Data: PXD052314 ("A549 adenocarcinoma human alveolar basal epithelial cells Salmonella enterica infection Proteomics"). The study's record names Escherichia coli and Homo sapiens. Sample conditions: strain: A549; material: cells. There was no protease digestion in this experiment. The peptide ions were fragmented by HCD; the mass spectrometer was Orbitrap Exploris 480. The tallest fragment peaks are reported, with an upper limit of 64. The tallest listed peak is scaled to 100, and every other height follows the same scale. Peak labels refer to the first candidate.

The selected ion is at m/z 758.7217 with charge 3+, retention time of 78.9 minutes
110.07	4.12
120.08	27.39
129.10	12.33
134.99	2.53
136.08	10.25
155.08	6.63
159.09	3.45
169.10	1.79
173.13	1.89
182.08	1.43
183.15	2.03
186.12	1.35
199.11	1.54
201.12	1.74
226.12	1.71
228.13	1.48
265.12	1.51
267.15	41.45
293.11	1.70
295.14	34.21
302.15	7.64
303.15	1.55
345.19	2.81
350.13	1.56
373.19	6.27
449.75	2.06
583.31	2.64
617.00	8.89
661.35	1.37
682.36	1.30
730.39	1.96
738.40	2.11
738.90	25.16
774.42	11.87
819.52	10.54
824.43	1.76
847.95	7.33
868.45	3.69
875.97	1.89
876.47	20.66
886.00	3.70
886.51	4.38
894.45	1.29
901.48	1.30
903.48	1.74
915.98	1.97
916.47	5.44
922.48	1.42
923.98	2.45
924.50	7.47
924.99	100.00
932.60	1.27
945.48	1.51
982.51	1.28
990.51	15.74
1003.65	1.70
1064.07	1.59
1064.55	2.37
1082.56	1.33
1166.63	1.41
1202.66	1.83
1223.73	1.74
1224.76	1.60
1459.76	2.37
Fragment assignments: 120.08 [immonium F], 136.08 [immonium Y], 155.08 [internal PG], 169.10 [internal AP], 267.15 [a2], 295.14 [b2], 302.15 [internal PGF], 373.19 [internal PGFA], 583.31 [y10(2+)], 617.00 [y17(3+)], 730.39 [y13-NH3(2+)], 738.90 [y13(2+)], 774.42 [y14(2+)], 847.95 [y15(2+)], 876.47 [y16(2+)], 915.98 [y17-H2O(2+)], 916.47 [y17-NH3(2+)], 922.48 [y8], 924.99 [y17(2+)], 990.51 [y18(2+)], 1459.76 [y13-NH3]
Interpretation: FFMPGFAPLTSRGSQQYRAL
Probability: 0.90
Modifications: none
Theoretical neutral mass: 2273.1415 Da
Precursor error: +0.8 ppm
Backbone bonds with an ion: 8 of 19
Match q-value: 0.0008
Order not fixed by the main ion series: P8-T10, S11-R12, G13-L20